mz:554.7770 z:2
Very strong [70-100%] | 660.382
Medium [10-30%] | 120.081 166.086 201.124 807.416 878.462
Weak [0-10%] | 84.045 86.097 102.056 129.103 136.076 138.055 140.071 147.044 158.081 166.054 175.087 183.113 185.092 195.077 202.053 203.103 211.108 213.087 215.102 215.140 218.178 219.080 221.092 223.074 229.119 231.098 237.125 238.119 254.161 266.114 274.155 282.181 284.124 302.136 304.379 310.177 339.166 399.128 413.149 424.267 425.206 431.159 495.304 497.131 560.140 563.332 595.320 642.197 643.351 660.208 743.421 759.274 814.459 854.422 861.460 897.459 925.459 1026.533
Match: ETAM[Oxidation]PRLGAF (prob. 0.99)
PTMs: oxidation on M4
Elemental formula: C48H77N13O15S
Calculated mass: 1107.5383 Da
Precursor mass error: +1.1 ppm
Share of listed intensity explained: 62%
Backbone bonds with an ion: 6 of 9
Protein: DNA replication complex GINS protein PSF3 (GINS3, Q9BRX5)
Species: Homo sapiens
Annotated peaks:
84.045  Imm-E-H2O
86.097  Imm-L/I
102.056  a1+
120.081  Imm-F
166.086  y1+
203.103  a2+
213.087  b2-H2O+
219.080  internal AM[Oxidation]
231.098  b2+
237.125  y2+
254.161  internal PR
284.124  b3-H2O+
302.136  b3+
424.267  internal PRLG
431.159  b4-H2O+
495.304  internal PRLGA
563.332  y5+
643.351  y6-NH3+
660.382  y6+
743.421  y7-CH4SO+
807.416  y7+
814.459  y8-CH4SO+
854.422  b8-H2O+
878.462  y8+
925.459  b9-H2O+

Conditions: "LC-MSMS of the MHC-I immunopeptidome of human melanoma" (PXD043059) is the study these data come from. The analysed material came from Homo sapiens. The sample: extract: MHC class I immunoprecipitated peptides. The samples were not digested with a protease. Instrument of acquisition: orbitrap.